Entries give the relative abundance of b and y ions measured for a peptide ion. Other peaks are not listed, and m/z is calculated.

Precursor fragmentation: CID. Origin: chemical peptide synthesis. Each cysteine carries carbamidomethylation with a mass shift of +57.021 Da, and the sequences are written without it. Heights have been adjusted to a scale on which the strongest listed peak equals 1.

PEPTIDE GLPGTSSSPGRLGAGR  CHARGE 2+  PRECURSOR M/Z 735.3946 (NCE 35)
ion at 232.140, 0.005 (y2)
ion at 268.166, 0.004 (b3)
ion at 303.178, 0.005 (y3)
ion at 325.187, 0.026 (b4)
ion at 360.199, 0.032 (y4)
ion at 392.233, 0.020 (y8++)
ion at 426.235, 0.011 (b5)
ion at 435.749, 0.034 (y9++)
ion at 473.283, 0.076 (y5)
ion at 479.265, 0.016 (y10++)
ion at 499.257, 0.032 (b11++)
ion at 513.267, 0.020 (b6)
ion at 522.781, 0.044 (y11++)
ion at 555.799, 0.012 (b12++)
ion at 573.305, 0.026 (y12++)
ion at 584.309, 0.010 (b13++)
ion at 600.299, 0.005 (b7)
ion at 601.815, 0.018 (y13++)
ion at 629.384, 0.047 (y6)
ion at 648.339, 0.007 (b15++)
ion at 650.342, 1.000 (y14++)
ion at 686.406, 0.016 (y7)
ion at 687.331, 0.021 (b8)
ion at 706.884, 0.023 (y15++)
ion at 783.458, 0.072 (y8)
ion at 784.384, 0.014 (b9)
ion at 841.405, 0.003 (b10)
ion at 870.490, 0.026 (y9)
ion at 957.522, 0.014 (y10)
ion at 997.506, 0.057 (b11)
ion at 1044.554, 0.021 (y11)
ion at 1110.590, 0.018 (b12)
ion at 1145.602, 0.004 (y12)
ion at 1167.612, 0.014 (b13)
ion at 1202.624, 0.014 (y13)
ion at 1238.649, 0.010 (b14)
ion at 1295.670, 0.065 (b15)
ion at 1299.676, 0.015 (y14)

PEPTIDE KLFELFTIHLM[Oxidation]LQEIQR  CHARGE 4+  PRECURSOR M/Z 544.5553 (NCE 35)
ion at 175.119, 0.092 (y1)
ion at 195.131, 0.002 (b3++)
ion at 208.634, 0.038 (y3++)
ion at 242.186, 0.101 (b2)
ion at 259.652, 0.015 (b4++)
ion at 273.156, 0.026 (y4++)
ion at 303.178, 0.322 (y2)
ion at 316.194, 0.022 (b5++)
ion at 337.185, 0.055 (y5++)
ion at 377.218, 0.010 (b9+++)
ion at 389.255, 0.124 (b3)
ion at 389.729, 0.124 (b6++)
ion at 393.727, 0.042 (y6++)
ion at 395.213, 0.031 (y9+++)
ion at 416.262, 0.507 (y3)
ion at 440.252, 0.069 (b7++)
ion at 463.925, 0.142 (b11+++)
ion at 466.590, 0.051 (y11+++)
ion at 496.794, 0.040 (b8++)
ion at 501.620, 0.207 (b12+++)
ion at 515.613, 0.161 (y12+++)
ion at 518.297, 0.696 (b4)
ion at 523.787, 0.051 (y8++)
ion at 553.308, 0.012 (y13+++)
ion at 587.320, 0.284 (b14+++)
ion at 592.316, 0.029 (y9++)
ion at 596.322, 0.013 (y14+++)
ion at 621.866, 0.052 (b10++)
ion at 631.381, 0.353 (b5)
ion at 645.345, 0.026 (y15+++)
ion at 648.858, 0.057 (y10++)
ion at 667.701, 0.054 (b16+++)
ion at 673.363, 0.072 (y5)
ion at 695.384, 1.000 (b11++)
ion at 699.382, 0.438 (y11++)
ion at 751.926, 0.354 (b12++)
ion at 772.916, 0.240 (y12++)
ion at 778.450, 0.077 (b6)
ion at 786.447, 0.021 (y6)
ion at 815.955, 0.234 (b13++)
ion at 829.458, 0.044 (y13++)
ion at 879.497, 0.009 (b7)
ion at 880.476, 0.447 (b14++)
ion at 933.482, 0.005 (y7)
ion at 937.018, 0.007 (b15++)
ion at 967.514, 0.005 (y15++)
ion at 992.582, 0.006 (b8)

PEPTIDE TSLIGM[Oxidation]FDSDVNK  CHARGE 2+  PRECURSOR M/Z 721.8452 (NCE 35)
ion at 261.156, 0.054 (y2)
ion at 302.171, 0.117 (b3)
ion at 339.159, 0.001 (y6++)
ion at 360.224, 0.041 (y3)
ion at 415.255, 0.103 (b4)
ion at 472.277, 0.019 (b5)
ion at 475.251, 0.042 (y4)
ion at 486.211, 0.007 (y8++)
ion at 514.721, 0.010 (y9++)
ion at 562.283, 0.107 (y5)
ion at 571.263, 0.131 (y10++)
ion at 619.312, 0.043 (b6)
ion at 627.805, 0.405 (y11++)
ion at 671.321, 0.036 (y12++)
ion at 677.310, 0.135 (y6)
ion at 766.380, 0.028 (b7)
ion at 824.378, 0.208 (y7)
ion at 881.407, 0.060 (b8)
ion at 968.439, 0.026 (b9)
ion at 971.414, 0.128 (y8)
ion at 1028.435, 1.000 (y9)
ion at 1083.466, 0.039 (b10)
ion at 1141.519, 0.224 (y10)
ion at 1182.535, 0.069 (b11)
ion at 1254.604, 0.026 (y11)
ion at 1296.578, 0.040 (b12)
ion at 1341.635, 0.001 (y12)

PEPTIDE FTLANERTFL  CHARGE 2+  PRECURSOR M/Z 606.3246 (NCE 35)
ion at 249.123, 0.294 (b2)
ion at 279.170, 0.182 (y2)
ion at 333.184, 0.002 (y5++)
ion at 362.207, 0.089 (b3)
ion at 380.218, 0.053 (y3)
ion at 390.206, 0.011 (y6++)
ion at 416.719, 0.031 (b7++)
ion at 425.725, 0.007 (y7++)
ion at 433.245, 0.201 (b4)
ion at 467.243, 0.113 (b8++)
ion at 482.267, 0.437 (y8++)
ion at 532.790, 0.121 (y9++)
ion at 536.319, 0.239 (y4)
ion at 540.777, 0.984 (b9++)
ion at 547.287, 0.099 (b5)
ion at 665.362, 0.281 (y5)
ion at 676.330, 0.050 (b6)
ion at 779.405, 1.000 (y6)
ion at 832.431, 0.257 (b7)
ion at 850.442, 0.871 (y7)
ion at 933.479, 0.424 (b8)
ion at 963.526, 0.924 (y8)
ion at 1064.573, 0.065 (y9)
ion at 1080.547, 0.131 (b9)